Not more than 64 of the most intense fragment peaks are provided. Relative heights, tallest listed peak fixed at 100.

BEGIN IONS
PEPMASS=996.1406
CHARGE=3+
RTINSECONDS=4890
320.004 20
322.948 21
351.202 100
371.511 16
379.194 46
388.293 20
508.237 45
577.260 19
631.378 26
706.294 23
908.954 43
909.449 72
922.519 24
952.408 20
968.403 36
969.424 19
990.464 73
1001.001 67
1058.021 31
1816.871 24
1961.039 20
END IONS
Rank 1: QPGIESEMNPSPVYEYENYKGADKLK [weak]
Measured neutral mass: 2985.400 Da
Annotation: 388.293 y3+, 631.378 y6+, 922.519 y8+, 908.954 y15++, 1001.001 y17++, 1058.021 y18++, 379.194 b4-NH3+, 508.237 b5-NH3+, 968.403 b9-H2O+, 990.464 precursor-NH3+++, 909.449 y15++ isotope

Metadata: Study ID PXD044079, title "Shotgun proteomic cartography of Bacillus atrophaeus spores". This sample is of Bacillus atrophaeus ATCC 9372 origin. Conditions of this sample: strain: ATCC 9372; material: spores; extract: SDS-PAGE single band, trypsin digest. Digestion protease: trypsin. Note that the instrument was Q Exactive HF.